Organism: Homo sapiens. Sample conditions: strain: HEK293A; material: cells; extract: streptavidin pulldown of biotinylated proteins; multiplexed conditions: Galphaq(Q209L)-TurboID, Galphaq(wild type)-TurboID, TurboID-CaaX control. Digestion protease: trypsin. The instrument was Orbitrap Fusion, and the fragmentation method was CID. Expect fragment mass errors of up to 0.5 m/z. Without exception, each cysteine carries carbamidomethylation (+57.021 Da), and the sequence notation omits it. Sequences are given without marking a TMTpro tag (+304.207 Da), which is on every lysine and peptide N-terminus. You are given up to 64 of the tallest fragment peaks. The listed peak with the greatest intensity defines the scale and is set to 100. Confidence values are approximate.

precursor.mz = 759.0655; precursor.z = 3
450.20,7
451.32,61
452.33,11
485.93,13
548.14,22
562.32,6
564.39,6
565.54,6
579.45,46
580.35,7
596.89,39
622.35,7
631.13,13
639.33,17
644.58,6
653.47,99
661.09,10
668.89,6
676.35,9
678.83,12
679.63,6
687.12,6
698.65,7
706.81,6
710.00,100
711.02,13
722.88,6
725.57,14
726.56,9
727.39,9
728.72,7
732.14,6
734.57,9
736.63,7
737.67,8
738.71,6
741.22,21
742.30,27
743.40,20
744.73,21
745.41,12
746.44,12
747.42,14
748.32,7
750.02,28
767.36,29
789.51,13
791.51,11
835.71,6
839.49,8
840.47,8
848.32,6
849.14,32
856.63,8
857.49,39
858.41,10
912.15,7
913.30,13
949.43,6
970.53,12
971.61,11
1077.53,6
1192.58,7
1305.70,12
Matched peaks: 710.00: b9²⁺ | 653.47: b8²⁺ | 451.32: y1 | 579.45: y2 | 596.89: b7²⁺ | 857.49: y4 | 849.14: b11²⁺ | 767.36: b10²⁺ | 742.30: y3 | 548.14: b2 | 913.30: b12²⁺ | 485.93: y5²⁺ | 789.51: b4 | 970.53: y5 | 1305.70: b8 | 791.51: y10-H2O²⁺ | 452.33: y1 M+1 | 858.41: y4 M+1 | 676.35: b3 | 839.49: y4-H2O | 580.35: y2 M+1 | 1192.58: b7 | 562.32: y2-NH3 | 949.43: b5 | 1077.53: b6
Top hit: NEQLCQDIIDYQK [firm, 99%]
Modifications: only the fixed ones
Molecular formula: C86[13C]14H161N21[15N]4O32S
Precursor error: -2.8 ppm
Matched intensity: 62%
Cleavages seen: 11 of 12
Protein: Centrosomal protein of 290 kDa (CEP290, O15078)
Residues: 173-185
Taxon: Homo sapiens
Observed mass: 2274.175 Da